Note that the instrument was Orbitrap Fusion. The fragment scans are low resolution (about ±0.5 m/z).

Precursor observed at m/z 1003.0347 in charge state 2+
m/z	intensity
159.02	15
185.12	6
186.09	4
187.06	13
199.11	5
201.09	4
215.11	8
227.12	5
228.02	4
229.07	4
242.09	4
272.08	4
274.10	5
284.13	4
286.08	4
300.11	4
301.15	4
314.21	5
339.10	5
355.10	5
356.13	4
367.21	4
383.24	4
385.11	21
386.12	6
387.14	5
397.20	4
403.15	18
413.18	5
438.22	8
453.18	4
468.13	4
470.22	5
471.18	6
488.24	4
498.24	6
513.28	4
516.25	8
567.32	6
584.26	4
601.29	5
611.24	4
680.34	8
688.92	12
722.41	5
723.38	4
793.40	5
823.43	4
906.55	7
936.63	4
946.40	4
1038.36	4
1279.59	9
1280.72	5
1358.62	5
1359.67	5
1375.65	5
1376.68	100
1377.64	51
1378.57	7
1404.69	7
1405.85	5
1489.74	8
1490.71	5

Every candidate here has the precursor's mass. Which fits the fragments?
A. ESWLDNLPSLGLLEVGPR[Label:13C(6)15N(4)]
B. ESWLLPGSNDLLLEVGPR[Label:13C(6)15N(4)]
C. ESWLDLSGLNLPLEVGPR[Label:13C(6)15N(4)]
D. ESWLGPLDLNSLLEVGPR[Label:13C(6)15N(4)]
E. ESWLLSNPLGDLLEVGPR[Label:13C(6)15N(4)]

Choice B (ESWLLPGSNDLLLEVGPR[Label:13C(6)15N(4)]).

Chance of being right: 0.99
Annotated peaks: 159.02 -> Imm-W; 185.12 -> y1; 199.11 -> b2-H2O; 339.10 -> y3; 385.11 -> b3-H2O; 403.15 -> b3; 438.22 -> y4; 488.24 -> a4; 498.24 -> b4-H2O; 516.25 -> b4; 567.32 -> y5; 601.29 -> a5; 611.24 -> b5-H2O; 680.34 -> y6; 688.92 -> y13++; 793.40 -> y7; 906.55 -> y8; 1279.59 -> y12; 1280.72 -> y12 M+1; 1358.62 -> y13-H2O; 1359.67 -> y13-NH3; 1376.68 -> y13; 1377.64 -> y13 M+1; 1489.74 -> y14; 1490.71 -> y14 M+1